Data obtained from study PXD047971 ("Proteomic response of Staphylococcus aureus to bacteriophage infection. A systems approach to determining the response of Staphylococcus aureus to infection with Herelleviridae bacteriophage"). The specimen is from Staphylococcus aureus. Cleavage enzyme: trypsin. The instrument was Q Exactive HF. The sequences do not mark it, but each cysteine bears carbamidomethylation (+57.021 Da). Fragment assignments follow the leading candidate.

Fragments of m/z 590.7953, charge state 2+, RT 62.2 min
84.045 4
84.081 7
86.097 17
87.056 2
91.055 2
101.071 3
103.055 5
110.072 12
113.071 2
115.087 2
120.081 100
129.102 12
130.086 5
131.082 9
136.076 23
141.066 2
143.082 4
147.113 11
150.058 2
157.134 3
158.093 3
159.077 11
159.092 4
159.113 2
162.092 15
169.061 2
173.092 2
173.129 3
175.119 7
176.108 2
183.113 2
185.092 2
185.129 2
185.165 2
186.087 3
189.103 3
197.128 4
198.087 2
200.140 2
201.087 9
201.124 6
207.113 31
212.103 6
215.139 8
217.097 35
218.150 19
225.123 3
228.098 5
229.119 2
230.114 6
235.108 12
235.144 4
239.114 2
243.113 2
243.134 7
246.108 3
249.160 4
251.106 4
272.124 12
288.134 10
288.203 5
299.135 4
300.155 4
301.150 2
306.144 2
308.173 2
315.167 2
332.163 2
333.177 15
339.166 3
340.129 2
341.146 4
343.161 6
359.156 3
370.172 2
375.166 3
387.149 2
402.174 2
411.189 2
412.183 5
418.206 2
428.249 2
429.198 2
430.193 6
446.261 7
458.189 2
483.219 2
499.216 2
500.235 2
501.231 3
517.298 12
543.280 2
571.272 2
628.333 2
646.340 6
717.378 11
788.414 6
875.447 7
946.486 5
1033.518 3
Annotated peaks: 147.113: y1, 218.150: y2, 333.177: y3, 446.261: y4, 517.298: y5, 646.340: y6, 717.378: y7, 788.414: y8, 875.447: y9, 946.486: y10, 1033.518: y11, 235.108: b2, 306.144: b3, 129.102: y1-18, 130.086: y1-17, 200.140: y2-18, 201.124: y2-17, 315.167: y3-18, 428.249: y4-18, 628.333: y6-18, 217.097: b2-18, 288.134: b3-18, 375.166: b4-18, 207.113: a2, 115.087: int AA-28, 131.082: int SA-28, 141.066: int SA-18, 143.082: int AA, 157.134: int AI-28, 159.077: int SA, 173.092: int AE-28, 185.129: int AI, 201.087: int AE, 212.103: int ASA-18, 228.098: int SAS-18, 229.119: int ID, 230.114: int ASA, 246.108: int SAS, 272.124: int AAE, 300.155: int AID, 301.150: int ASAA, 343.161: int AAEA, 359.156: int SAAE, 429.198: int EAID, 84.045: immonium E-18, 84.081: immonium K-17, 86.097: immonium L/I, 120.081: immonium F
Candidate: FSASAAEAIDAK
Chance of being right: 0.99
Molecular formula: C51H81N13O19
Calculated monoisotopic mass: 1179.5772 Da
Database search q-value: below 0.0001
Protein: Large ribosomal subunit protein uL15 (rplO, P0A0F5)
Protein's organism: Staphylococcus aureus